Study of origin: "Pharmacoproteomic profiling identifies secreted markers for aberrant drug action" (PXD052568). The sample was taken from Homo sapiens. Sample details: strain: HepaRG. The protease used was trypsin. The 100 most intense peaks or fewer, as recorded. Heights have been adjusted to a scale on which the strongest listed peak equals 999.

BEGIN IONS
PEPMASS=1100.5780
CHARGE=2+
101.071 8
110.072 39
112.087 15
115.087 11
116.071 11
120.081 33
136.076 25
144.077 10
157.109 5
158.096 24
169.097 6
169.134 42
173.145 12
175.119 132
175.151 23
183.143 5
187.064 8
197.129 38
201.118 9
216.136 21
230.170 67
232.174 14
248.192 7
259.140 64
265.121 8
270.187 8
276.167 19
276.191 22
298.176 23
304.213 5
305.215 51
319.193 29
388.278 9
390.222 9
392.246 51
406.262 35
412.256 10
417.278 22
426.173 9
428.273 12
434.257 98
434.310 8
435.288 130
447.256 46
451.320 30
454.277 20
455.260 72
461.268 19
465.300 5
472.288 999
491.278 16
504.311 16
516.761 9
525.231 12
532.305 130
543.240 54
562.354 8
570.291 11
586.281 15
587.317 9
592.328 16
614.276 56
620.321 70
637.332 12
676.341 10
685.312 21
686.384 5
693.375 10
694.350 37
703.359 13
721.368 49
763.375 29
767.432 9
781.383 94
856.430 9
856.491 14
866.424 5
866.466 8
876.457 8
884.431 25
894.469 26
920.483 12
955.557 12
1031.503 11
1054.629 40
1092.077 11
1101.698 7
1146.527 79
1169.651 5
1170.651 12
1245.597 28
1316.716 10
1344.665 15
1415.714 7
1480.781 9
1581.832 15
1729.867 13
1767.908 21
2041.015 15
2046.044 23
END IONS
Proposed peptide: [TMTpro]-EGETYFDVVAVVDPVTR [secure]
PTMs: a TMTpro tag on the N-terminus; Precursor mass error: +1.4 ppm; Intensity explained: 60%; Backbone bonds with an ion: 14 of 16; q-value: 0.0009; Protein: UDP-glucose:glycoprotein glucosyltransferase 1 (UGGT1, Q9NYU2); Taxon: Homo sapiens; Precursor neutral mass: 2199.141 Da
Fragment matches:
ion	m/z
y_4	472.29
y_1	175.12
b_1	434.26
b_7	1146.53
y_4-NH3	455.26
b_3	620.32
y_2-NH3	259.14
whole tag	305.22
b_4	721.37
int(PV-CO)	169.13
y_10	1054.63
int(PV)	197.13
a_1	406.26
imm F	120.08
b_8	1245.60
imm Y	136.08
b_5	884.43
int(PVT)	298.18
y_4-H2O	454.28
y_2	276.17
a_3	592.33
b_2	491.28
imm R-NH3	112.09
b_9	1344.67
y_8	856.49
b_4-H2O	703.36
int(YFDV)	525.23
y_9	955.56
y_5-NH3	570.29
b_6	1031.50
a_4	693.38
y_12	1316.72
y_5	587.32
y_6	686.38
y_11	1169.65
b_5-H2O	866.42
y_1-H2O	157.11